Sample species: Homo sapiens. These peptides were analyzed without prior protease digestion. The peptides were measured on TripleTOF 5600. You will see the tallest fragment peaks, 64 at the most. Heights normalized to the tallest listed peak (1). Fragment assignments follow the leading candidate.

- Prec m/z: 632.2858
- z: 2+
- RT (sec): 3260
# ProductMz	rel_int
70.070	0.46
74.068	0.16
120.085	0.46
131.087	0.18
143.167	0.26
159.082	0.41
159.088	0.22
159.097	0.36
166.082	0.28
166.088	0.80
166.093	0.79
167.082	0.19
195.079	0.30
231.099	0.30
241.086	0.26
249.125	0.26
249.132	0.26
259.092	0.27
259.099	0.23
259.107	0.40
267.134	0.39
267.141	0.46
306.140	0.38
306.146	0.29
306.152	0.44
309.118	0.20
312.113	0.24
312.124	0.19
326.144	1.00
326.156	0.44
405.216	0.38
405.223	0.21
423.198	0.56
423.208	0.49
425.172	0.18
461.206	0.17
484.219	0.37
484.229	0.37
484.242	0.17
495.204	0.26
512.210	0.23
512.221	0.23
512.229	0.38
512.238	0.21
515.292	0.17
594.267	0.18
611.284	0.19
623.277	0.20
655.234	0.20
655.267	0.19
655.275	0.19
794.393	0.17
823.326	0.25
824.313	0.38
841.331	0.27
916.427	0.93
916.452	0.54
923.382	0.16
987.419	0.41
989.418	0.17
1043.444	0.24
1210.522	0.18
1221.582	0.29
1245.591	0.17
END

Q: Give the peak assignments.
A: 166.088: y1+ | 231.099: a2+ | 249.125: y2-H2O+ | 259.092: b2+ | 267.134: y2+ | 306.146: y3-H2O+ | 326.144: internal-PNN | 405.216: y4-H2O+ | 512.221: internal-PNNW | 623.277: precursor-H2O++ | 655.267: b6+ | 823.326: b7-H2O+ | 824.313: b7-NH3+ | 916.427: y8-H2O+ | 923.382: b8-NH3+

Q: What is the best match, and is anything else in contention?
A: EEAPNNWVGTF, near certain, 99%

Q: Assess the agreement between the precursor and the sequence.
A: The calculated value is m/z 632.2857, and the resulting error is +0.2 ppm.